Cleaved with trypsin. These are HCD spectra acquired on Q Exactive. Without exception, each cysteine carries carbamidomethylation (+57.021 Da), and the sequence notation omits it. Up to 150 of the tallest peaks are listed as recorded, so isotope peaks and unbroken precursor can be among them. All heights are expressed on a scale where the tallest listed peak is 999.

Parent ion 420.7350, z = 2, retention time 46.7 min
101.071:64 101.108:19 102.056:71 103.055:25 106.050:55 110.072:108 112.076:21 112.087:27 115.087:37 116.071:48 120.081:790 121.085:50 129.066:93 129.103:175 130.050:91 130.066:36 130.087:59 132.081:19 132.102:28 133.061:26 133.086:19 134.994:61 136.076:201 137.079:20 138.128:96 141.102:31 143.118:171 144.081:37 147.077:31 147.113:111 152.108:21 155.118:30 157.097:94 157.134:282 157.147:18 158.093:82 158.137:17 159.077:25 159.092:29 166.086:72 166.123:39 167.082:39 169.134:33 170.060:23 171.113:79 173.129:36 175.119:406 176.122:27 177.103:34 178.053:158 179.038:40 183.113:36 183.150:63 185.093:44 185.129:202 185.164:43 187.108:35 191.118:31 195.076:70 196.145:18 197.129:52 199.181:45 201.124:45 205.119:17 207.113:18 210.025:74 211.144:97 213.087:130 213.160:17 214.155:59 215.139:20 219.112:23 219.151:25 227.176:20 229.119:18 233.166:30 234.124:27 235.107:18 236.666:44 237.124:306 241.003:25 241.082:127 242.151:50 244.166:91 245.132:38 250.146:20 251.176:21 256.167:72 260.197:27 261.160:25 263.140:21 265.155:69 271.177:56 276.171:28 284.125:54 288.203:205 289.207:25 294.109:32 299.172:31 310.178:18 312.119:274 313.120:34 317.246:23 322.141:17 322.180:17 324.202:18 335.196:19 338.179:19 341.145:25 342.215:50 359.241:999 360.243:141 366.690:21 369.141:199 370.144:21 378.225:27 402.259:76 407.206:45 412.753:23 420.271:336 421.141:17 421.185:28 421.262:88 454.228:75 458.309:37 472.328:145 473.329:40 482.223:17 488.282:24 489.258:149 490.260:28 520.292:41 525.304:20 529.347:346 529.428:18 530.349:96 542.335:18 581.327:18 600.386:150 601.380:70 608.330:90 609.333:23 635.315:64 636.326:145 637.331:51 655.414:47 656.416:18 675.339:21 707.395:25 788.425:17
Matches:
1) (pyro)-QEAGIALR, 99%
Molecular formula: C36H61N11O12
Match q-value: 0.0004
Residues whose order the peaks leave open: Q1-E2
What each peak is:
imm Q	101.071
imm E	102.056
imm R-NH3	112.087
y1-NH3	158.093
y1	175.119
y1 13C	176.122
a2	213.087
y4 2+	236.666
b2	241.082
internal AGI	242.151
y2-NH3	271.177
a3	284.125
y2	288.203
y2 13C	289.207
b3-H2O	294.109
b3	312.119
b3 13C	313.120
a4	341.145
y3-NH3	342.215
y3	359.241
y3 13C	360.243
b4	369.141
b4 13C	370.144
a5	454.228
y4	472.328
y4 13C	473.329
b5	482.223
y5	529.347
y5 13C	530.349
y6	600.386